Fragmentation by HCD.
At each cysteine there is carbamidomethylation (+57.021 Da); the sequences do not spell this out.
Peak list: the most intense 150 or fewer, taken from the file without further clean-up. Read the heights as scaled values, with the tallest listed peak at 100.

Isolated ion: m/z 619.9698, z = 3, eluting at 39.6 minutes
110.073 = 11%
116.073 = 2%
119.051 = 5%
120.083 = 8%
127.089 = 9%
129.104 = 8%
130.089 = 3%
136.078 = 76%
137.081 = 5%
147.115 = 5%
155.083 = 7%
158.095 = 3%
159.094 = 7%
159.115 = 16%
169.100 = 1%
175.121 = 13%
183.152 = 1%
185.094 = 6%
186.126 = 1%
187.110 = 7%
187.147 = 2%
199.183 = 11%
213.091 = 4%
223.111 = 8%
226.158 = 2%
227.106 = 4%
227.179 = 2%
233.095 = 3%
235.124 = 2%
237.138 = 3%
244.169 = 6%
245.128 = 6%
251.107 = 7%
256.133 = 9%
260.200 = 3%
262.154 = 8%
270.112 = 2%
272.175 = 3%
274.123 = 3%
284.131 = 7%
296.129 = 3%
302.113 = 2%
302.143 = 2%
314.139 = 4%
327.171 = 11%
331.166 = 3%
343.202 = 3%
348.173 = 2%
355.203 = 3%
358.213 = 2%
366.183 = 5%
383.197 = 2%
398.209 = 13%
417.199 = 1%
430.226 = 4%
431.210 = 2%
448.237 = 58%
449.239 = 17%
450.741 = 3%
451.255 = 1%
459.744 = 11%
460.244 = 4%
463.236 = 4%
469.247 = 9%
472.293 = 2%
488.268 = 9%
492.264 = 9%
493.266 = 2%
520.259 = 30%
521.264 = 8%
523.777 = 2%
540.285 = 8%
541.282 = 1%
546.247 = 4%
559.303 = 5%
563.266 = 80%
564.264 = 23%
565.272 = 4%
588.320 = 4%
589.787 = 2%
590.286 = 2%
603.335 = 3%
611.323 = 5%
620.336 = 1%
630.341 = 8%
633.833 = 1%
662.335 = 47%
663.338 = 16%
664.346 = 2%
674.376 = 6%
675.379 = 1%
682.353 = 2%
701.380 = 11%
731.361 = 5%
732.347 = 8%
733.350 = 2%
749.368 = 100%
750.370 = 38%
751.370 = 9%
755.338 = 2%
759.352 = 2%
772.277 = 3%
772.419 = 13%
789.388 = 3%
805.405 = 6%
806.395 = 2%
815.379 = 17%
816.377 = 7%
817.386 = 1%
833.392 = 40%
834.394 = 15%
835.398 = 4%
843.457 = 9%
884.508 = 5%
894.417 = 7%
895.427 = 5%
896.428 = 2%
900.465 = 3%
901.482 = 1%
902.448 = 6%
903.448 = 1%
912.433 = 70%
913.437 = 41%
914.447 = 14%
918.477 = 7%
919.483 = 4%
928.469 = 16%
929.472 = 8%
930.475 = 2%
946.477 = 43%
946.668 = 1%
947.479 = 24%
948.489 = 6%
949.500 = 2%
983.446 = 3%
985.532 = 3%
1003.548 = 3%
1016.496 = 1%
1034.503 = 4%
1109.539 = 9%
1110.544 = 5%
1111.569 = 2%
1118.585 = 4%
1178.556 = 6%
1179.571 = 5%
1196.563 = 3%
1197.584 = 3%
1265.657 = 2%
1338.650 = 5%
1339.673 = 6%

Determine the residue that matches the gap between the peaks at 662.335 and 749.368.
The spacing of 87.033 matches serine (S), whose residue mass is 87.032.

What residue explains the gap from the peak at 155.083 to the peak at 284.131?
Here the gap is 129.048, a match for glutamate (E) with its residue mass of 129.043.

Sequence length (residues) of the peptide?
The peptide has 16 residues.

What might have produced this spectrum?
GPEVHPDTIYSVDWSR
Confidence: 99%

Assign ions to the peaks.
immonium H 110.07
a2 127.09
immonium Y 136.08
immonium Y+i 137.08
b2 155.08
y1-NH3 158.10
immonium W 159.09
internal SV-CO 159.12
internal SV-H2O 169.10
y1 175.12
internal PD-CO 185.09
internal SV 187.11
internal PD 213.09
internal YS-CO 223.11
internal PE 227.11
internal YS-H2O 233.10
internal HP 235.12
internal VH 237.14
y2-NH3 245.13
internal YS 251.11
a3 256.13
y2 262.15
internal WS 274.12
b3 284.13
internal PDT-H2O 296.13
internal PDT 314.14
a4 355.20
y6-H2O²⁺ 366.18
b4 383.20
b8²⁺ 417.20
y3-H2O 430.23
y3-NH3 431.21
y3 448.24
y3+i 449.24
internal PEVH 463.24
a5 492.26
a5+i 493.27
b5 520.26
b5+i 521.26
y4 563.27
y4+i 564.26
y4+2i 565.27
b11-H2O²⁺ 589.79
internal PDTIY 590.29
y5 662.34
y5+i 663.34
y5+2i 664.35
y6-H2O 731.36
b7 732.35
b7+i 733.35
y6 749.37
y6+i 750.37
y6+2i 751.37
b8-H2O 815.38
b8-H2O+i 816.38
b8-H2O+2i 817.39
b8 833.39
b8+i 834.39
b8+2i 835.40
y7-H2O 894.42
y7-H2O+i 895.43
y7-H2O+2i 896.43
y7 912.43
y7+i 913.44
y7+2i 914.45
a9 918.48
a9+i 919.48
b9-H2O 928.47
b9-H2O+i 929.47
b9-H2O+2i 930.48
b9 946.48
b9+i 947.48
b9+2i 948.49
b9+3i 949.50
b10 1109.54
b10+i 1110.54
b11-H2O 1178.56
y11 1338.65

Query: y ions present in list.
y1, y2, y3, y4, y5, y6, y7 and y11.

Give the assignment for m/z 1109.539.
m/z 1109.539 is b10: the first 10 residues (GPEVHPDTIY), charge 1+.

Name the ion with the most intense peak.
The peak at m/z 749.368 is assigned to y6, which represents the last 6 residues (SVDWSR), charge 1+.